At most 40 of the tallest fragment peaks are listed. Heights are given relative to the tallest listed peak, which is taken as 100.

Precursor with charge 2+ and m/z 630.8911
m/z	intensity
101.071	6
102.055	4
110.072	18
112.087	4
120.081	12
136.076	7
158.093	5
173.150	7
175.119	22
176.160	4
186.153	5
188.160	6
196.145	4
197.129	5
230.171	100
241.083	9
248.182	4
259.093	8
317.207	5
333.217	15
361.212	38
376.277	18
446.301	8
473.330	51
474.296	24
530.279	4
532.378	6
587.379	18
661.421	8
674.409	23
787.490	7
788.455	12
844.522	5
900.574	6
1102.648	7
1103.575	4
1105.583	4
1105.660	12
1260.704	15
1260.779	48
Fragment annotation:
376.277	y1
473.330	y2
787.490	y5
900.574	y6
361.212	b1
474.296	b2
587.379	b3
674.409	b4
788.455	b5
333.217	a1
446.301	a2
1260.779	parent
230.171	whole tag
Top hit: (tmt)-MILSNPK(tmt)
Probability correct: 0.99
Modifications: a TMT 6/10/11-plex tag on the N-terminus and a TMT 6/10/11-plex tag on K7
Molecular formula: C51[13C]8H103N11[15N]2O14S
Explained intensity: 65%
Bond coverage: 6 of 6
Protein: N-alpha-acetyltransferase 16, NatA auxiliary subunit (NAA16, Q6N069)
Position in protein: 35-41
Organism: Homo sapiens
Order not fixed by the main ion series: none

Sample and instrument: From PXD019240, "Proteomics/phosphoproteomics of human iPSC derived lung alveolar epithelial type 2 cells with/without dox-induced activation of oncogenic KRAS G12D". Source organism: Homo sapiens. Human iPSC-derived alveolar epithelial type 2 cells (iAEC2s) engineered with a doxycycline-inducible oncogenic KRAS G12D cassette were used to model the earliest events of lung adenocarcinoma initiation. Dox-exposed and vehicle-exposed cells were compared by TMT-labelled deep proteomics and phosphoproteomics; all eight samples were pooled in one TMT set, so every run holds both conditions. Experimental condition: strain: iPSC line with NKX2-1 GFP and SFTPC tdTomato reporters; material: iPSC-derived alveolar epithelial type 2 cells; genotype: doxycycline-inducible KRAS G12D in AAVS1; extract: whole proteome; tmt mix: doxycycline vs vehicle. The proteins were cleaved with trypsin. Run on Q Exactive HF-X. Charge deconvolution was applied to those fragments whose charge was readable.